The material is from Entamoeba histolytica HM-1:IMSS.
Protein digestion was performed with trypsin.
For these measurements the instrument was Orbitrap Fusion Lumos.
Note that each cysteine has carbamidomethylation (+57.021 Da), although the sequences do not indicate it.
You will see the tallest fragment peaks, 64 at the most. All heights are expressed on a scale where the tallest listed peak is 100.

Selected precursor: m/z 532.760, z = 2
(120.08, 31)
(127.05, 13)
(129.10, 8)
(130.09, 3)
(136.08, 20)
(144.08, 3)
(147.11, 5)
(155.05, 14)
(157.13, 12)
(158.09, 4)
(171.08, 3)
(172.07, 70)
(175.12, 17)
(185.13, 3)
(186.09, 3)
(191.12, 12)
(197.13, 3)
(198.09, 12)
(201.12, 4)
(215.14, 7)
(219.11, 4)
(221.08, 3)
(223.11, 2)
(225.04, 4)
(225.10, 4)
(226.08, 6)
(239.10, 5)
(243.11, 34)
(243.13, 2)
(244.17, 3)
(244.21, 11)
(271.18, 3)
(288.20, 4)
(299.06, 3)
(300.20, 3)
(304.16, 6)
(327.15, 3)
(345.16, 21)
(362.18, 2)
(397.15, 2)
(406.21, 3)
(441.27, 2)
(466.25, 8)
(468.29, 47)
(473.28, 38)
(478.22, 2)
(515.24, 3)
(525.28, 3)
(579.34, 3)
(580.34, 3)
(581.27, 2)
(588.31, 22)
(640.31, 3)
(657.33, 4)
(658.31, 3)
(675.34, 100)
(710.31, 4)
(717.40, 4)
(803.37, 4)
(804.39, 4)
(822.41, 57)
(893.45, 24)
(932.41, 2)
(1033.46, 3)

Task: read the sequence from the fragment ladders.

Precursor neutral mass is 1063.505 Da (m/z 532.760, charge state 2+).

Beginning at water plus a proton (19.018), read the y ions from the C-terminus:
y1 175.12: +156.10 = R
y2 288.20: +113.08 = L/I
y4 473.28: +185.08 = possibly A + N, or G + Q (order not shown)
y5 588.31: +115.03 = D
y6 675.34: +87.03 = S
y7 822.41: +147.07 = F
y8 893.45: +71.04 = A
Final y -> MH+: 171.06 = possibly G + N (order not shown)

For the b series, read from the N-terminus and start from a proton (1.007):
b2 172.07: +171.06 = possibly G + N (order not shown)
b3 243.11: +71.04 = A

Together the steps give [171.06 Da]AFSD[185.08 Da]LR, with each open stretch written as its mass. Each L may be isoleucine.

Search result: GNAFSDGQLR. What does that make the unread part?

The gap of 171.06 is GN, calculated 171.064.
The gap of 185.08 is GQ, calculated 185.080.
The peptide's calculated mass is 1063.505 Da.

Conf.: 99%
Identified fragments: Imm-F = 120.08, a2 = 144.08, b2-NH3 = 155.05, y1-NH3 = 158.09, b2 = 172.07, y1 = 175.12, NA internal = 186.09, AF-CO internal = 191.12, AF internal = 219.11, b3-H2O = 225.10, b3-NH3 = 226.08, b3 = 243.11, y2-NH3 = 271.18, y2 = 288.20, y4 = 473.28, y5 = 588.31, y6-H2O = 657.33, y6-NH3 = 658.31, y6 = 675.34, y7 = 822.41, y8 = 893.45